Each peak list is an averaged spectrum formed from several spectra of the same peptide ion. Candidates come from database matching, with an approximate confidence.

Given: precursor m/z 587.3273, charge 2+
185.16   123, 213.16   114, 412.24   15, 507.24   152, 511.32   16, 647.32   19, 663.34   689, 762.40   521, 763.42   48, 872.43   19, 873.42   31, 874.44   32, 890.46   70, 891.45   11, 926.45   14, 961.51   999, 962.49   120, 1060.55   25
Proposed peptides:
* IVAQVGVGDTSK (0.99)
Chemical formula: C50H88N14O18; Backbone bonds with an ion: 6 of 11; Residues whose order the peaks leave open: G6-V7, G8-K12
Annotated peaks:
185.16,a2
213.16,b2
412.24,b4
507.24,y5
511.32,b5
663.34,y7
762.40,y8
763.42,y8 13C
872.43,y9-H2O
873.42,y9-NH3
874.44,y9-NH3 13C
890.46,y9
891.45,y9 13C
961.51,y10
1060.55,y11

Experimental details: In terms of species, the sample is from Zea mays. Tandem mass spectra were obtained by CID.